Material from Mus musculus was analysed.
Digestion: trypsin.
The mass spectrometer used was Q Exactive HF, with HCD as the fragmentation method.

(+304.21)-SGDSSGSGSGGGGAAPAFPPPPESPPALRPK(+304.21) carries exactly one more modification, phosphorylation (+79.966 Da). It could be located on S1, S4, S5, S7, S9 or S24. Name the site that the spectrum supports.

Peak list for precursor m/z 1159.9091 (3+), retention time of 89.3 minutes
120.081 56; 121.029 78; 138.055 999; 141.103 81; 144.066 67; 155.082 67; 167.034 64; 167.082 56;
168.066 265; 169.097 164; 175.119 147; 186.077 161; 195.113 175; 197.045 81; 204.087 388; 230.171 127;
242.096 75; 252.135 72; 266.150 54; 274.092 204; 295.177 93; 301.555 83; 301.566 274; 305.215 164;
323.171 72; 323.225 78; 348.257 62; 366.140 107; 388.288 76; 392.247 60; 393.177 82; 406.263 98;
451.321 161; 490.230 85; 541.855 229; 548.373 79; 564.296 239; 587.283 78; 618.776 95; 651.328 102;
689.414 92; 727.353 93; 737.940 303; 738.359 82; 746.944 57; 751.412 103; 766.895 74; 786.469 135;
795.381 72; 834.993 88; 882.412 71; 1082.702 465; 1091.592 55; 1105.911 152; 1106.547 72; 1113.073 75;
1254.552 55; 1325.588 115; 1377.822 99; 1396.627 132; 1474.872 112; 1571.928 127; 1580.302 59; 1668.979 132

Modification site S24, peptide (+304.21)-SGDSSGSGSGGGGAAPAFPPPPES(+79.97)PPALRPK(+304.21). Looking at b13 at 1254.552, b14 at 1325.588 and b15 at 1396.627, the match is with S24, not with S9. The observation of b7 at 882.412, b14 at 1325.588 and b15 at 1396.627 is consistent with S24 and inconsistent with S7. Take b5 at 738.359, b14 at 1325.588 and b15 at 1396.627: this evidence fits S24 and not S5.

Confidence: 0.90
Peak annotations:
120.081: imm. F
266.150: int PPA
305.215: whole tag
392.247: b1
451.321: y1
541.855: y7 2+
548.373: y2
564.296: b3
651.328: b4
689.414: y10-H3PO4 2+
737.940: y11-H3PO4 2+
738.359: b5
786.469: y12-H3PO4 2+
795.381: b6
834.993: y13-H3PO4 2+
882.412: b7
1082.702: y7
1254.552: b13
1325.588: b14
1377.822: y10-H3PO4
1396.627: b15
1474.872: y11-H3PO4
1571.928: y12-H3PO4
1668.979: y13-H3PO4